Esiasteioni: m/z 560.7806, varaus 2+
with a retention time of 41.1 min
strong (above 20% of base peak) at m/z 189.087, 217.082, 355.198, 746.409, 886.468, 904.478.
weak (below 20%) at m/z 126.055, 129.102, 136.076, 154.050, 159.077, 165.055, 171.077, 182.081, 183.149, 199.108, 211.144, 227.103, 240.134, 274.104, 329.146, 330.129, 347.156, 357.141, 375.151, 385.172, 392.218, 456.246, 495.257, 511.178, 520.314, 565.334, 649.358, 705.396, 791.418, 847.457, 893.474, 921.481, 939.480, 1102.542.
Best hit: SEGTPEKPLY
Probability correct: 99%
Lower-ranked matches: none
PTMs: none
Precursor error: +1.6 ppm
Intensity explained: 82%
Cleavages seen: 7 of 9
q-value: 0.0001
Taxon: Homo sapiens
Measured neutral mass: 1119.547 Da
Order taken from the database: S1-E2, P8-L9
Marked peaks:
- 182.081: y1+
- 392.218: y3+
- 520.314: y4+
- 649.358: y5+
- 746.409: y6+
- 847.457: y7+
- 904.478: y8+
- 217.082: b2+
- 274.104: b3+
- 375.151: b4+
- 939.480: b9+
- 886.468: y8-H2O+
- 357.141: b4-H2O+
- 189.087: a2+
- 347.156: a4+
- 159.077: internal GT
- 183.149: internal PL-CO
- 199.108: internal TP
- 211.144: internal PL
- 227.103: internal PE
- 355.198: internal PEK
- 385.172: internal EGTP
- 456.246: internal TPEK
- 565.334: internal PEKPL
- 136.076: Y immonium

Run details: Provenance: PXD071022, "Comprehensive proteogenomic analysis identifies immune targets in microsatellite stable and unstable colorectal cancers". Organism: Homo sapiens. The peptides were measured without protease digestion. Tandem mass spectra were obtained on Orbitrap Ascend.